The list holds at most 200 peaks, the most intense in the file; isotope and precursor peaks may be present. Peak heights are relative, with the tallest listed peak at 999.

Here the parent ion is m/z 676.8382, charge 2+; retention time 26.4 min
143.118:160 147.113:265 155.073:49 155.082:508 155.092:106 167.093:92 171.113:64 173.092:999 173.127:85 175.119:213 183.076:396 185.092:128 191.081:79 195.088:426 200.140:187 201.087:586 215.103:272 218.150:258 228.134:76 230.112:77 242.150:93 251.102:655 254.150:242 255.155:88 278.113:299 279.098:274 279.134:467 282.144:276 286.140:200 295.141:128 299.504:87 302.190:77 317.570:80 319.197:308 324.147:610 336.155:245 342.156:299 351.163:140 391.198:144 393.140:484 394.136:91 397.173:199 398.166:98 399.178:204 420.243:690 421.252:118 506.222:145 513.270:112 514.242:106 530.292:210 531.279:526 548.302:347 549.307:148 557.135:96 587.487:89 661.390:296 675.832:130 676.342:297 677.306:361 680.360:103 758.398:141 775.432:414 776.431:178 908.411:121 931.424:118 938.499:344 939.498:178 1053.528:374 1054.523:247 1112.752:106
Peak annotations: 147.113 -> y1 +K, 218.150 -> y2 +A, 319.197 -> y3 +T, 420.243 -> y4 +T, 548.302 -> y5 +Q, 661.390 -> y6 +I, 775.432 -> y7 +N, 938.499 -> y8 +Y, 1053.528 -> y9 +D, 201.087 -> b2 +EA, 200.140 -> y2-H2O, 530.292 -> y5-H2O, 531.279 -> y5-NH3, 758.398 -> y7-NH3, 183.076 -> b2-H2O, 282.144 -> b3-H2O, 397.173 -> b4-H2O, 173.092 -> a2, 143.118 -> internal-AV-CO, 171.113 -> internal-AV, 215.103 -> internal-VD, 228.134 -> internal-NI, 230.112 -> internal-QT, 242.150 -> internal-IQ, 251.102 -> internal-DY-CO, 278.113 -> internal-YN, 279.098 -> internal-DY, 286.140 -> internal-AVD, 391.198 -> internal-YNI, 393.140 -> internal-DYN, 506.222 -> internal-DYNI, 549.307 -> y5 13C, 776.431 -> y7 13C, 939.498 -> y8 13C, 1054.523 -> y9 13C
Plausible peptides:
* EAVDYNIQTTAK: confident
Modified residues: none | Chemical formula: C58H93N15O22 | Monoisotopic mass: 1351.6620 Da | Precursor mass error: -0.1 ppm | Share of listed intensity explained: 63% | Cleavages seen: 10 of 11 | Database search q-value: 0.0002 | Source protein: Fructose-bisphosphate aldolase (MMYC01_201349, G0Z837) | Taxon: Madurella mycetomatis | Specificity: one end was not made by the enzyme | Residues whose order the peaks leave open: E1-A2

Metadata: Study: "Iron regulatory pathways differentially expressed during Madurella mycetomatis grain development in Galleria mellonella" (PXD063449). The specimen is from Madurella mycetomatis. Experimental condition: strain: MM55; material: mycelia; treatment: iron limitation; time: 7 days; medium: iron-deplete yeast nitrogen base with glucose and glutamine, pH 6.5; extract: SDS lysate, FASP tryptic digest. The protease here was trypsin. The fragmentation method was HCD, and the measurements were made on Q Exactive.